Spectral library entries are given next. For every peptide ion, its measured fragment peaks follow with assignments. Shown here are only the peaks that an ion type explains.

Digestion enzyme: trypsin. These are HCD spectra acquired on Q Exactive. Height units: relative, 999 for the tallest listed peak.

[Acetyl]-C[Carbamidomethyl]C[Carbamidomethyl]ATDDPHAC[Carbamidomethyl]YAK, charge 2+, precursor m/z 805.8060
129.102   189 "y1-H2O"; 130.086   130 "y1-NH3"; 133.043   115 "imm C(cam)"; 136.076   172 "imm Y"; 147.113   174 "y1";
175.054   369 "a1"; 207.126   95 "internal PH-CO"; 218.150   203 "y2"; 232.075   136 "internal C[Carbamidomethyl]A"; 235.119   352 "internal PH";
306.156   131 "internal PHA"; 335.084   149 "a2"; 345.068   161 "b2-H2O"; 363.079   246 "b2"; 381.214   104 "y3";
395.139   125 "internal AC[Carbamidomethyl]Y"; 434.116   131 "b3"; 466.185   179 "internal PHAC[Carbamidomethyl]"; 541.245   316 "y4"; 612.281   352 "y5";
629.251   175 "internal PHAC[Carbamidomethyl]Y"; 700.288   214 "internal PHAC[Carbamidomethyl]YA"; 749.341   154 "y6"; 846.393   999 "y7"; 1177.493   123 "y10";
1248.530   125 "y11"
Chance of being right: 90%